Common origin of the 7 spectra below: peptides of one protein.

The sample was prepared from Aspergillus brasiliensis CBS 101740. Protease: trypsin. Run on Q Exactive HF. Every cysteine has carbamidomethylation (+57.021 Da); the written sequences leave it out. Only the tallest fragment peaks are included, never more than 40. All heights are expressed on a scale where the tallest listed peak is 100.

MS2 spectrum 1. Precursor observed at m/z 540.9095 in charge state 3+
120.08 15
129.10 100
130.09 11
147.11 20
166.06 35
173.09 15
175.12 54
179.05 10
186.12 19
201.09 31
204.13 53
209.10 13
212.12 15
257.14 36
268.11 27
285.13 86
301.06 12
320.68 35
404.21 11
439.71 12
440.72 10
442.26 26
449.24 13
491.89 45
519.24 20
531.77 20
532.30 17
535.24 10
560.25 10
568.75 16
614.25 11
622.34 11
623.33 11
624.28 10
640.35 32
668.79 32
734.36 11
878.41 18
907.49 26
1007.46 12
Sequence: FHAEEEGSSKDAEGK
Match probability: 99%
Assigned peaks: y1 = 147.11, y2 = 204.13, y4 = 404.21, y5 = 519.24, y7 = 734.36, y9 = 878.41, y9 2+ = 439.71, y10 = 1007.46, y11 2+ = 568.75, y13 2+ = 668.79, y14 3+ = 491.89, b2 = 285.13, b5 = 614.25, y1-H2O = 129.10, y1-NH3 = 130.09, y2-H2O = 186.12, y12-H2O 2+ = 624.28, a2 = 257.14, imm(F) = 120.08

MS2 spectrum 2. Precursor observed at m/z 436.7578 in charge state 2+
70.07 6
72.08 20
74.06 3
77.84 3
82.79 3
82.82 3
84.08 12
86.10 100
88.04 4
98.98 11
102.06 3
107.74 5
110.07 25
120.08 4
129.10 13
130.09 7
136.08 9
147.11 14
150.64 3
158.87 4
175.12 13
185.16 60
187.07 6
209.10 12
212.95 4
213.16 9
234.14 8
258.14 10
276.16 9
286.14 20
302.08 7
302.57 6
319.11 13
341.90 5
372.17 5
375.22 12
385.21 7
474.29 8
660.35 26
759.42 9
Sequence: IVGEVVEK
Match probability: 99%
Assigned peaks: y1 = 147.11, y2 = 276.16, y3 = 375.22, y4 = 474.29, y6 = 660.35, y7 = 759.42, b2 = 213.16, y1-H2O = 129.10, y1-NH3 = 130.09, y2-H2O = 258.14, a2 = 185.16, internal GE = 187.07, internal VGE = 286.14, internal VGEV = 385.21, imm(V) = 72.08, imm(K-NH3) = 84.08, imm(L/I) = 86.10, imm(E) = 102.06

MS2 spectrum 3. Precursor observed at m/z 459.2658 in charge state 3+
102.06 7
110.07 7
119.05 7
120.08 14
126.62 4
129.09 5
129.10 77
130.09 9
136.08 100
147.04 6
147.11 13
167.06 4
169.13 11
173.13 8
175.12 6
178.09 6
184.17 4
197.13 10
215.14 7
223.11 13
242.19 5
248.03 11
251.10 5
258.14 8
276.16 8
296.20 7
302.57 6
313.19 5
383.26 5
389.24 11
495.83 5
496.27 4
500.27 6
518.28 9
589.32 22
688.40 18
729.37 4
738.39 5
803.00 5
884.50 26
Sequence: YSLKPVVAELEK
Match probability: 99%
Assigned peaks: y1 = 147.11, y2 = 276.16, y3 = 389.24, y4 = 518.28, y5 = 589.32, y8 = 884.50, b2 = 251.10, b6 = 688.40, y1-H2O = 129.10, y1-NH3 = 130.09, y2-H2O = 258.14, y4-H2O = 500.27, a2 = 223.11, internal PV-CO = 169.13, internal PV = 197.13, internal LK = 242.19, internal PVV = 296.20, internal PVVAE = 496.27, imm(E) = 102.06, imm(Y) = 136.08

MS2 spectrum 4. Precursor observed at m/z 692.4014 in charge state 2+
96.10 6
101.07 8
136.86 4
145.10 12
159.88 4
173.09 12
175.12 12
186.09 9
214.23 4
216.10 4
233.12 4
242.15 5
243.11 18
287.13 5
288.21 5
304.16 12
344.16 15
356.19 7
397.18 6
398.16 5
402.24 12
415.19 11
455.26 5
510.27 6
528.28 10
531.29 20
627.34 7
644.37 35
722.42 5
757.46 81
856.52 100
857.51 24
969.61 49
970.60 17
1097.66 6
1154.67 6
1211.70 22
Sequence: ATGGQIVLLENLR
Match probability: 99%
Assigned peaks: y1 = 175.12, y2 = 288.21, y3 = 402.24, y4 = 531.29, y5 = 644.37, y6 = 757.46, y7 = 856.52, y8 = 969.61, y9 = 1097.66, y11 = 1211.70, b2 = 173.09, b4 = 287.13, b5 = 415.19, b6 = 528.28, b7 = 627.34, b5-H2O = 397.18, b5-NH3 = 398.16, b6-H2O = 510.27, b8-H2O = 722.42, a2 = 145.10, internal GQ = 186.09, internal TGG = 216.10, internal QI = 242.15, internal GGQ = 243.11, internal TGGQ = 344.16, internal GGQI = 356.19, imm(Q) = 101.07

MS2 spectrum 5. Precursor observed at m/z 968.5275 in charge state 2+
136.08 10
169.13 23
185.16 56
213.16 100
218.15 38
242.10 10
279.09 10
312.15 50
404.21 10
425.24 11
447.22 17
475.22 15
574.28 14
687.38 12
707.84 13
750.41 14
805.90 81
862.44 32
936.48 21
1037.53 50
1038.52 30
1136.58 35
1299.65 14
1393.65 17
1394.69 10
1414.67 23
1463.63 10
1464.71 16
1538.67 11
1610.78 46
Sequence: IVLPVDYVTADKFAADAK
Match probability: 99%
Assigned peaks: y2 = 218.15, y4 = 404.21, y7 = 750.41, y9 = 936.48, y10 = 1037.53, y11 = 1136.58, y12 = 1299.65, y13 = 1414.67, y13 2+ = 707.84, y15 = 1610.78, y15 2+ = 805.90, y16 2+ = 862.44, b2 = 213.16, a2 = 185.16, internal DY = 279.09, internal PVD = 312.15, internal PVDY = 475.22, internal PVDYV = 574.28, imm(Y) = 136.08

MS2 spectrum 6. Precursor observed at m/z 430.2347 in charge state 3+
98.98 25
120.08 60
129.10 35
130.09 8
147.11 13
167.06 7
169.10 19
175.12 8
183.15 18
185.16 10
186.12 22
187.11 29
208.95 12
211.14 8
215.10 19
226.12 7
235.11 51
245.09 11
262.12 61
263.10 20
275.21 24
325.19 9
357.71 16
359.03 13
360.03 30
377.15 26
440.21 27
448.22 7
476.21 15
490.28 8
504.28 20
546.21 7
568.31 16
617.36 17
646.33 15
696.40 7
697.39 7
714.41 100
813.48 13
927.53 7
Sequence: VDFNVPLNDKK
Match probability: 99%
Assigned peaks: y1 = 147.11, y2 = 275.21, y4 = 504.28, y5 = 617.36, y6 = 714.41, y6 2+ = 357.71, y7 = 813.48, y8 = 927.53, b2 = 215.10, b4 = 476.21, y1-H2O = 129.10, y1-NH3 = 130.09, y6-H2O = 696.40, a2 = 187.11, a4 = 448.22, internal PL-CO = 183.15, internal PL = 211.14, internal DF-CO = 235.11, internal FN = 262.12, internal DF = 263.10, internal PLN = 325.19, internal DFN = 377.15, internal PLND = 440.21, internal PLNDK = 568.31, imm(F) = 120.08

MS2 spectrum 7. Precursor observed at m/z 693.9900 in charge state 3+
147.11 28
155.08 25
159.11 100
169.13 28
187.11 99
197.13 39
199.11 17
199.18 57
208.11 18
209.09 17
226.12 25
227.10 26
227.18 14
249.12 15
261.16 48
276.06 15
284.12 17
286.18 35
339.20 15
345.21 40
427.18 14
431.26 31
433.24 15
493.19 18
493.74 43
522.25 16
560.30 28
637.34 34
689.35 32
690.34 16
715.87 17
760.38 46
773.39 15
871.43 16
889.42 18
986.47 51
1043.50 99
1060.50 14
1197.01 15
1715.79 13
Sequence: SVVFTEDCVGPEAEEAVNK
Match probability: 99%
Assigned peaks: y1 = 147.11, y2 = 261.16, y4 = 431.26, y5 = 560.30, y6 = 689.35, y7 = 760.38, y8 = 889.42, y9 = 986.47, y9 2+ = 493.74, y10 = 1043.50, y10 2+ = 522.25, b2 = 187.11, b3 = 286.18, b4 = 433.24, y8-H2O = 871.43, a2 = 159.11, internal GP = 155.08, internal PE-CO = 199.11, internal PE-H2O = 209.09, internal PE = 227.10, internal FT = 249.12, internal DC = 276.06, internal GPE = 284.12, internal PEAE = 427.18, internal FTED = 493.19

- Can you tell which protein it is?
  Phosphoglycerate kinase (ASPBRDRAFT_121608, A0A1L9UQT3).

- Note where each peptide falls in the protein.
  VDFNVPLNDKK (23-33), YSLKPVVAELEK (76-87), SVVFTEDCVGPEAEEAVNK (92-110), ATGGQIVLLENLR (111-123), FHAEEEGSSKDAEGK (124-138), IVGEVVEK (265-272), IVLPVDYVTADKFAADAK (280-297).

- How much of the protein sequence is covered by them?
  Coverage by residue: 96 of 417 (23%).